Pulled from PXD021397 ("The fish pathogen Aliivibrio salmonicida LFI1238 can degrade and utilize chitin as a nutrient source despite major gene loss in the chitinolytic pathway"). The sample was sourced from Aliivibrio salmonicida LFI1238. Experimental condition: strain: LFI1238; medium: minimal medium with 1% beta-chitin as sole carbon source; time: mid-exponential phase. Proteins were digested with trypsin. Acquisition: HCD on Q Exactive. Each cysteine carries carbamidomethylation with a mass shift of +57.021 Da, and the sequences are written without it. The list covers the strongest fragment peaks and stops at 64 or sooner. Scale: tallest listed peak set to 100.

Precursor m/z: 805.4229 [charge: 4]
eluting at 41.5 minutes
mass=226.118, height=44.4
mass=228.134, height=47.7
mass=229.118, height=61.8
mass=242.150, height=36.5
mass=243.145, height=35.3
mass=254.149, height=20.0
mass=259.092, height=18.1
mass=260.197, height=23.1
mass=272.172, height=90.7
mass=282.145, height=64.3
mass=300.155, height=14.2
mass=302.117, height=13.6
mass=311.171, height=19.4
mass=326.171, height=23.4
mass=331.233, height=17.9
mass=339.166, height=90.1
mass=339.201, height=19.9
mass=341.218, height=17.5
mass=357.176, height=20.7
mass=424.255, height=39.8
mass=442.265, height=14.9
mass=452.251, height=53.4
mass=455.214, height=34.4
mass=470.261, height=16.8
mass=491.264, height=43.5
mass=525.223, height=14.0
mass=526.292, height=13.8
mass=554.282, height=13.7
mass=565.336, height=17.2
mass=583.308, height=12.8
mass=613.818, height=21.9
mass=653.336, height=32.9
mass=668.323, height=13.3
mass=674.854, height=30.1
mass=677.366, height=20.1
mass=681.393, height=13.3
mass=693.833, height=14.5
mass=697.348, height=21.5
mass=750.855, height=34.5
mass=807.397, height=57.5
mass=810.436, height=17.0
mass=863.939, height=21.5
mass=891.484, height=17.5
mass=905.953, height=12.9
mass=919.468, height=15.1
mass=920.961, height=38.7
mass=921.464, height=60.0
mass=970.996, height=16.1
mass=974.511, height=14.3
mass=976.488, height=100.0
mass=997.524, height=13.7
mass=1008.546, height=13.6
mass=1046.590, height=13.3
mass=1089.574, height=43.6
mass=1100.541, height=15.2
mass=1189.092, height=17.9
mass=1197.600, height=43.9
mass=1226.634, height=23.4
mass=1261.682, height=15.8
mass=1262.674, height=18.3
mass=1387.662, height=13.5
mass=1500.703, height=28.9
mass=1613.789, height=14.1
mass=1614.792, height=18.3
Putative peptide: EVAGLLNKPVEEVNIINCHLGNGASVCAIK
Assignment confidence: almost certain
PTMs: only the fixed ones
Elemental formula: C138H232N40O44S2
Theoretical neutral mass: 3217.6588 Da
Mass error: +1.2 ppm
Intensity explained: 72%
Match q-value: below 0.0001
From protein: Acetate kinase (ackA, B6EI59)
Location: 188-217
Precursor neutral mass: 3217.662 Da
Order taken from the database: E1-V2, L6-K8, P9-V13, N22-A24, S25-V26, I29-K30
Fragment ions: {"976.488": "y10", "339.166": "b4-18", "282.145": "b3-18", "229.118": "b2", "921.464": "y17^2+i", "807.397": "y15^2", "452.251": "b5-18", "228.134": "internal LN", "1197.600": "y22^2", "1089.574": "y11", "491.264": "y4", "920.961": "y17^2", "242.150": "internal AGL", "243.145": "internal NK", "750.855": "y14^2", "455.214": "internal PVEE", "1500.703": "y14", "1226.634": "y12", "326.171": "internal PVE", "260.197": "y2", "613.818": "y12^2", "863.939": "y16^2", "357.176": "b4", "677.366": "y6", "1262.674": "b12-18+i", "1614.792": "y15+i", "259.092": "internal EE", "331.233": "y3", "1189.092": "y22-17^2", "341.218": "internal LLN", "565.336": "b6-18", "470.261": "b5", "1261.682": "b12-18", "919.468": "y9", "442.265": "a5", "693.833": "y13^2", "300.155": "b3", "1613.789": "y15", "525.223": "internal INCH", "554.282": "internal PVEEV", "997.524": "y28^3", "668.323": "internal PVEEVN"}